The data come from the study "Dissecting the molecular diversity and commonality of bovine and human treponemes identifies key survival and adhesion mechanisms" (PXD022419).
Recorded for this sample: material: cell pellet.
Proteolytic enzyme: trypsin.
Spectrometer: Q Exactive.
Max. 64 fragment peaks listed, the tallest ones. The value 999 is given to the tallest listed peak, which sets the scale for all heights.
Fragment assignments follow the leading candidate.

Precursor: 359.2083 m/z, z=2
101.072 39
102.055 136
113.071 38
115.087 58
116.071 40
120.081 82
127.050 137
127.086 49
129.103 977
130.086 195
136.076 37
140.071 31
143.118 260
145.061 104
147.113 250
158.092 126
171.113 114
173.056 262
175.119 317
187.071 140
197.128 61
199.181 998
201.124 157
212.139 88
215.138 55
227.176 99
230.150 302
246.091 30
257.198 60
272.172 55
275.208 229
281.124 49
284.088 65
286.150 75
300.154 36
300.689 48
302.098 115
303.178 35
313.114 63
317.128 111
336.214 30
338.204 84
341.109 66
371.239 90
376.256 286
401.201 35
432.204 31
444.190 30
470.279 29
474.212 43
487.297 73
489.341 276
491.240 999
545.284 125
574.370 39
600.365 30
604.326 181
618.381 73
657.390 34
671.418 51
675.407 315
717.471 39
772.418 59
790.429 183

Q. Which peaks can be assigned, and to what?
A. y1 = 175.119; y3 = 303.178; y5 = 491.240; y6 = 604.326; b2 = 227.176; y1-17 = 158.092; y3-17 = 286.150; y5-17 = 474.212; a2 = 199.181; int GMG = 246.091; int GMGA = 317.128

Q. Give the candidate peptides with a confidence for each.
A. LIGMGAR
Conf.: high, 98%

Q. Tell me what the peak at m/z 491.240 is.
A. m/z 491.240 is assigned as y5, that is, the last 5 residues (GMGAR), charge 1+.

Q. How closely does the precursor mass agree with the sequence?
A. We calculate m/z 359.2074, so the error is +2.4 ppm.

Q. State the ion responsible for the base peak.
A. The peak at m/z 491.240 is the ion y5, which here means the last 5 residues (GMGAR), charge 1+.